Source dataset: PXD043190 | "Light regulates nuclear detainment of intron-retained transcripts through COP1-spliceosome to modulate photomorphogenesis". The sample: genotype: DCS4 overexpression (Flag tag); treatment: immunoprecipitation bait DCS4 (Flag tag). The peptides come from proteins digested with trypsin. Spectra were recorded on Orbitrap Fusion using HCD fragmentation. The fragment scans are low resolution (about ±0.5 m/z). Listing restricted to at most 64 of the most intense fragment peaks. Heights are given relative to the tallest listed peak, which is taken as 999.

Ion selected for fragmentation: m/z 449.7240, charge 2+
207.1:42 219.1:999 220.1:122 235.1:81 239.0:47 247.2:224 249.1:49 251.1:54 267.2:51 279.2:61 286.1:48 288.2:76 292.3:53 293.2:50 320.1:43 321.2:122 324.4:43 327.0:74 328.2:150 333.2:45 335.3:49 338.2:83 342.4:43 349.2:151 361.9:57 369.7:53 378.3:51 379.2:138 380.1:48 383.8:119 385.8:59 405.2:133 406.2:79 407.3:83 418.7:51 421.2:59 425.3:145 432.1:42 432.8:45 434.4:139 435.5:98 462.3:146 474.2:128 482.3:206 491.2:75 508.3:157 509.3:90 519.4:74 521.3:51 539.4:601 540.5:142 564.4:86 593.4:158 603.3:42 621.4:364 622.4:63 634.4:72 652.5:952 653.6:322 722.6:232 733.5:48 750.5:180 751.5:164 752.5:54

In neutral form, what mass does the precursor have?
897.433 Da, found by subtracting 1.00728 from the m/z and multiplying the difference by 2.

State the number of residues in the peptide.
It contains 9 residues.

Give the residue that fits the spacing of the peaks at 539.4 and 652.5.
Gap: 113.1 | Match: leucine or isoleucine (L/I) | Residue mass: 113.1

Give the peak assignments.
y3 +HGD	328.2
y4 +P	425.3
y5 +G	482.3
y6 +G	539.4
y7 +I	652.5
b2 +FV	247.2
y4-18	407.3
y6-18	521.3
y7-18	634.4
y8-18	733.5
a2	219.1
y6 iso1	540.5
y7 iso1	653.6

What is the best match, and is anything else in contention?
FVIGGPHGD
Chance of being right: 99%

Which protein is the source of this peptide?
S-adenosylmethionine synthase 3 (METK3, Q9SJL8), residues 238 to 246 (not unique: other genes encoding it, 6).

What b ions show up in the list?
b2.

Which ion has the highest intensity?
The peak at m/z 219.1 is a2: the first 2 residues (FV), charge 1+, minus CO.

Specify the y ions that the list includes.
y3, y4, y5, y6 and y7.